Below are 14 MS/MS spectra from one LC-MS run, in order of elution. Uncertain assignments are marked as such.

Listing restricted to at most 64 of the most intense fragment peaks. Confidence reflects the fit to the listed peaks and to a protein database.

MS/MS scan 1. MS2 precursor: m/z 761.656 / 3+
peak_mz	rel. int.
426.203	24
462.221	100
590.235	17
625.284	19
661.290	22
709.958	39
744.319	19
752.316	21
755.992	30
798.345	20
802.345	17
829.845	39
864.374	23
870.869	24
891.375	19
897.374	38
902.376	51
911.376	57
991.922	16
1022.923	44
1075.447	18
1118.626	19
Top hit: HTFGM[Oxidation]ATEEEDKEHYPGSTT (prob. 0.90)
Modified residues: oxidation on M5 | Formula: C96H139N25O38S | Precursor neutral mass: 2281.946 Da
What each peak is: 462.221 y5; 590.235 b5; 625.284 y6; 744.319 b7-H2O; 752.316 b13-H2O 2+; 829.845 b14 2+; 891.375 b8; 902.376 b15-H2O 2+; 911.376 b15 2+; 1022.923 y18 2+

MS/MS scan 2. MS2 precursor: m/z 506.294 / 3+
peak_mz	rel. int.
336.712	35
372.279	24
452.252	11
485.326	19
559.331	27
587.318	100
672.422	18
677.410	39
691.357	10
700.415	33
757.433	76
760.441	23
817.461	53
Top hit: YGRPLLGC[Carbamidomethyl]TIK[Methyl]PK (prob. 0.35)
Precursor neutral mass: 1515.860 Da
What each peak is: 672.422 a6; 677.410 y12 2+; 700.415 b6; 757.433 b7; 760.441 y6; 817.461 y7

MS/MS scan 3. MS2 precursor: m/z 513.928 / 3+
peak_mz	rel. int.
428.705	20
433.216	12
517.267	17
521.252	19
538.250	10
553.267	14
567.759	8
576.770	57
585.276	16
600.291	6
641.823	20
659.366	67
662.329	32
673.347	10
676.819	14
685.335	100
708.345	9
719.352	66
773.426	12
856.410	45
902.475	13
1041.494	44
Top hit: AVSLQGQHGPFQS[Formyl]R (prob. 0.85)
Modified residues: formylation on S13 | Formula: C66H102N22O21 | Precursor neutral mass: 1538.762 Da
What each peak is: 428.705 y7 2+; 521.252 y9 2+; 553.267 b11-NH3 2+; 576.770 y10-NH3 2+; 585.276 y10 2+; 641.823 y11 2+; 662.329 y5; 676.819 y12-NH3 2+; 685.335 y12 2+; 719.352 y6; 856.410 y7; 1041.494 y9

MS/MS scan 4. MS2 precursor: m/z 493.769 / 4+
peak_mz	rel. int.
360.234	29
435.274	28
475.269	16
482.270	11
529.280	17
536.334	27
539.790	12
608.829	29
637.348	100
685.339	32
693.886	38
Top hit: ALESANLGGDKLNTIDK[Carbamidomethyl]R (prob. 0.35)
Precursor neutral mass: 1971.047 Da
What each peak is: 360.234 y2; 475.269 y3; 608.829 y10 2+; 637.348 y11 2+; 693.886 y12 2+

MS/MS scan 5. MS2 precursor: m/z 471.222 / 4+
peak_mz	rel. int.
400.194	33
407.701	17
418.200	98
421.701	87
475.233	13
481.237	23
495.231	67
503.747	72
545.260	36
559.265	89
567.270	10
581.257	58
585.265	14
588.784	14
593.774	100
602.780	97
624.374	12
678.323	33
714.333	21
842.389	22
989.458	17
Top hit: TDRH[Carbamidomethyl]FQFQSPYEGGR (prob. 0.35); TD[Carbamidomethyl]RHFQFQSPYEGGR (prob. 0.20); [Carbamidomethyl]-TDRHFQFQSPYEGGR (prob. 0.15)
Precursor neutral mass: 1880.859 Da
What each peak is for the leading candidate: 400.194 y4-H2O; 418.200 y4; 421.701 b6 2+; 495.231 b7 2+; 559.265 b8 2+; 567.270 b4; 593.774 b9-H2O 2+; 602.780 b9 2+; 678.323 y6; 714.333 b5; 842.389 b6; 989.458 b7

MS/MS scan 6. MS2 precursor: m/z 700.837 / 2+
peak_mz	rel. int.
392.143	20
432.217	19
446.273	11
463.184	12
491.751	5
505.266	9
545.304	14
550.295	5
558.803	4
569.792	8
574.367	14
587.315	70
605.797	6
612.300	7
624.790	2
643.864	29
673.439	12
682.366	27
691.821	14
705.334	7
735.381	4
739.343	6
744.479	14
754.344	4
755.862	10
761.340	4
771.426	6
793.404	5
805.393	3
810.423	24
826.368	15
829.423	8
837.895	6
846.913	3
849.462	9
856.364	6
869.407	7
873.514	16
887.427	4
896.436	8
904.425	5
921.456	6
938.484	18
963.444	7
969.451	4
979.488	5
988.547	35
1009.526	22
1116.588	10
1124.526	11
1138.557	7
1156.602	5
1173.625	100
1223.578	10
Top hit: [Formyl]-SFEAQQHLAEGR (prob. 0.45); S[Formyl]FEAQQHLAEGR (prob. 0.40)
Precursor neutral mass: 1399.659 Da
What each peak is for the leading candidate: 392.143 b3; 432.217 y4; 463.184 b4; 505.266 y9 2+; 545.304 y5; 569.792 y10 2+; 682.366 y6; 691.821 precursor-H2O 2+; 793.404 y7-NH3; 810.423 y7; 856.364 b7; 921.456 y8-NH3; 938.484 y8; 969.451 b8; 1009.526 y9; 1138.557 y10

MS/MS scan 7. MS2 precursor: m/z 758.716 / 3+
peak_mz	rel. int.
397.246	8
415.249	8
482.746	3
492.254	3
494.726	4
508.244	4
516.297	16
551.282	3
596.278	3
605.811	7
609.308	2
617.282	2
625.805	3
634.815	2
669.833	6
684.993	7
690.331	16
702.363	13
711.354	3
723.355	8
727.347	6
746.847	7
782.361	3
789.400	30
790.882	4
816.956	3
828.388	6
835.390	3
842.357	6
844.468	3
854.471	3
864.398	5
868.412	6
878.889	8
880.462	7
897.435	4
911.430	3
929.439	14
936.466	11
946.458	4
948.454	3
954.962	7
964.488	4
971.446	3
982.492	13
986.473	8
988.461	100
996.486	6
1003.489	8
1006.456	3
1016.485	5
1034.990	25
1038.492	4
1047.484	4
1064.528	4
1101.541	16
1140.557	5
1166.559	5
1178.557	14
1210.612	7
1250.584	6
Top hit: LTGK[Carbamidomethyl]HETASIDQFSWGVANR (prob. 0.15); [Carbamidomethyl]-LTGKHETASIDQFSWGVANR (prob. 0.10); LTGKH[Carbamidomethyl]ETASIDQFSWGVANR (prob. 0.05); LTGKHE[Carbamidomethyl]TASIDQFSWGVANR (prob. 0.05)
Precursor neutral mass: 2273.126 Da
What each peak is for the leading candidate: 482.746 b9-H2O 2+; 516.297 y5; 605.811 b11 2+; 669.833 b12 2+; 690.331 y12 2+; 702.363 y6; 789.400 y7; 936.466 y8; 964.488 b9-H2O; 982.492 b9; 1047.484 y9-NH3; 1064.528 y9; 1210.612 b11

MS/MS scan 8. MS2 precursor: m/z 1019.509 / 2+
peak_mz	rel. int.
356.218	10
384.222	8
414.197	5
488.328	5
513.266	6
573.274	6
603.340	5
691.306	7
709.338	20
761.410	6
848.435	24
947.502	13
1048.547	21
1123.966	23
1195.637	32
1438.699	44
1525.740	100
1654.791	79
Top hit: VANVESGGEFTVSSADDILK (prob. 0.90)
Modified residues: none | Formula: C87H140N22O34 | Precursor neutral mass: 2037.003 Da
What each peak is: 384.222 b4; 414.197 internal ANVE; 513.266 b5; 603.340 y5; 761.410 y7; 848.435 y8; 947.502 y9; 1048.547 y10; 1195.637 y11; 1438.699 y14; 1525.740 y15; 1654.791 y16

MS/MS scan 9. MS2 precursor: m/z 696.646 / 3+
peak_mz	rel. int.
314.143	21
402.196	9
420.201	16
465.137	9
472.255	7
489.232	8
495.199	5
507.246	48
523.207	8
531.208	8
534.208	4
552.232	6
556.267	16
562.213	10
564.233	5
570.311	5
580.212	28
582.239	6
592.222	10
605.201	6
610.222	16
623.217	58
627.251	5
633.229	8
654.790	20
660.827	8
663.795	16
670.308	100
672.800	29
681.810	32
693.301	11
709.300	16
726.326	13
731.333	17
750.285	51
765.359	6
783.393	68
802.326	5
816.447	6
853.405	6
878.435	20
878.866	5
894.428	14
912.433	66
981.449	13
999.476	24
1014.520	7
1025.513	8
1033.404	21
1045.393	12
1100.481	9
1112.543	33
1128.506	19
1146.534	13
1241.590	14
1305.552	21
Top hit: NGPDGWVPESIEIYSEGSK with an aluminium ion in place of three protons (+23.958 Da); the site is not settled (prob. 0.90)
Precursor neutral mass: 2086.916 Da
What each peak is: 402.196 y4-H2O; 420.201 y4; 489.232 y5-H2O; 507.246 y5; 610.222 b6-NH3; 627.251 b6; 670.308 y6; 672.800 y12-H2O 2+; 681.810 y12 2+; 693.301 internal PE[Cation:Al]SIEI; 709.300 b7-NH3; 726.326 b7; 731.333 y13 2+; 783.393 y7; 894.428 y8-H2O; 912.433 y8; 1025.513 y9; 1045.393 b10-H2O; 1112.543 y10; 1305.552 b12

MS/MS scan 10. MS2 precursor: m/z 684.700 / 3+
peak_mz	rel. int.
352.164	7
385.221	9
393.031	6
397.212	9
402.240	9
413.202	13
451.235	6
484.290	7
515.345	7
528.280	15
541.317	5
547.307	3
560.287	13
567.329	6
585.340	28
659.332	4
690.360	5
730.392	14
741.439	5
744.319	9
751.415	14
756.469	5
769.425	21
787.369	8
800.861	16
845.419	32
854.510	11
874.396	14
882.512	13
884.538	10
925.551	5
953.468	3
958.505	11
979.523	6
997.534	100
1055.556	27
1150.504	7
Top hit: RIDVTPSLDPLDGLYIGAH (prob. 0.99)
Modified residues: none | Formula: C92H146N24O29 | Precursor neutral mass: 2051.078 Da
What each peak is: 385.221 b3; 413.202 internal DVTP; 484.290 b4; 528.280 y10 2+; 560.287 y5; 567.329 b5-H2O; 585.340 b5; 690.360 b13 2+; 730.392 y7; 751.415 b7-H2O; 769.425 b7; 845.419 y8; 854.510 a8; 882.512 b8; 958.505 y9; 979.523 b9-H2O; 997.534 b9; 1055.556 y10

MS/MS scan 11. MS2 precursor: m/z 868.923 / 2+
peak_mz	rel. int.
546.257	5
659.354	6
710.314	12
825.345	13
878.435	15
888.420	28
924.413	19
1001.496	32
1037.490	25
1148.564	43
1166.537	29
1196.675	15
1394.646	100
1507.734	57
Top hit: DGSEALHDVLELDLPN (prob. 0.90)
Modified residues: none | Formula: C74H117N19O29 | Precursor neutral mass: 1735.831 Da
What each peak is: 710.314 b7; 825.345 b8; 924.413 b9; 1037.490 b10; 1166.537 b11; 1394.646 b13; 1507.734 b14

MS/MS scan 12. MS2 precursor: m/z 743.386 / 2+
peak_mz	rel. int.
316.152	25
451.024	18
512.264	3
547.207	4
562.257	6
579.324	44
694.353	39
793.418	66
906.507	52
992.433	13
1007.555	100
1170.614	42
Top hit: SDLYTLVDGFVTR (prob. 0.99)
Modified residues: none | Formula: C67H104N16O22 | Precursor neutral mass: 1484.757 Da
What each peak is: 316.152 b3; 562.257 b5-H2O; 579.324 y5; 694.353 y6; 793.418 y7; 906.507 y8; 1007.555 y9; 1170.614 y10

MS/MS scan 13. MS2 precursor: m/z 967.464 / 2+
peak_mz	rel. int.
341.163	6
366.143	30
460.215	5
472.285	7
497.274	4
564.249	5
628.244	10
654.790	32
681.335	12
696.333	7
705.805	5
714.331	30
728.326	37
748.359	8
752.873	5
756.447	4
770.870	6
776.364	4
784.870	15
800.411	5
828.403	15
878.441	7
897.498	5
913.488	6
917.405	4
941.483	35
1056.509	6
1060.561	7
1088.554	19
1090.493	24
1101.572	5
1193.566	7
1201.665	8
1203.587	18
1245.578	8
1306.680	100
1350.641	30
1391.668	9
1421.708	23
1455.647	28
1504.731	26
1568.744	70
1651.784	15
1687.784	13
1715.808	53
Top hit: M[Oxidation]AFFDPSRPQDFLFIS (prob. 0.90)
Modified residues: oxidation on M1 | Formula: C91H128N20O25S | Precursor neutral mass: 1932.913 Da
What each peak is: 366.143 b3; 564.249 b5-CH4SO; 628.244 b5; 654.790 b11 2+; 681.335 internal PSRPQD; 728.326 b12 2+; 776.364 b13-NH3 2+; 784.870 b13 2+; 1193.566 b10; 1306.680 y11; 1421.708 y12; 1455.647 b12; 1504.731 b13-CH4SO; 1568.744 b13; 1715.808 b14

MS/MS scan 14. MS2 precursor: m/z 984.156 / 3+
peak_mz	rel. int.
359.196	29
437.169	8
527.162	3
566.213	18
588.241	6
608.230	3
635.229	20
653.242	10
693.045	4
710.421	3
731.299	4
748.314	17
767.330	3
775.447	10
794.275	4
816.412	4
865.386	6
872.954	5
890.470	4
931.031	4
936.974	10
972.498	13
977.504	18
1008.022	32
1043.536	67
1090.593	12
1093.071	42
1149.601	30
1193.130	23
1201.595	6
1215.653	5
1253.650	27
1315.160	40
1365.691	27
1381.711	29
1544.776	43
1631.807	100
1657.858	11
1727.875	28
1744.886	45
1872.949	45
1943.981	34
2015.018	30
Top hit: [Carbamidomethyl]-YTDESLVAAAQLSYQYISDRFLPDK (prob. 0.80)
Precursor neutral mass: 2949.446 Da
What each peak is: 359.196 y3; 437.169 b3; 566.213 b4; 635.229 b5-H2O; 653.242 b5; 748.314 b6-H2O; 775.447 y6; 816.412 y13 2+; 865.386 b7; 872.954 y14 2+; 890.470 y7; 936.974 y15 2+; 972.498 y16 2+; 977.504 y8; 1008.022 y17 2+; 1043.536 y18 2+; 1090.593 y9; 1093.071 y19 2+; 1149.601 y20 2+; 1193.130 y21 2+; 1253.650 y10; 1315.160 y23 2+; 1365.691 y24 2+; 1381.711 y11; 1544.776 y12; 1631.807 y13; 1727.875 y14-NH3; 1744.886 y14; 1872.949 y15; 1943.981 y16; 2015.018 y17

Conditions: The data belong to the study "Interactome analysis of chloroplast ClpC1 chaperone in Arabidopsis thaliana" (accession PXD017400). Material from Arabidopsis thaliana was analysed. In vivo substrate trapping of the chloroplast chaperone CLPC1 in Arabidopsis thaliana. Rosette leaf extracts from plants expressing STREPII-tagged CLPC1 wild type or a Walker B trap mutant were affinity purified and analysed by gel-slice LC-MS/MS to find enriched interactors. Sample details: material: rosette leaf, StrepTactin affinity eluate. The digesting enzyme was trypsin. Spectra were acquired on Q Exactive.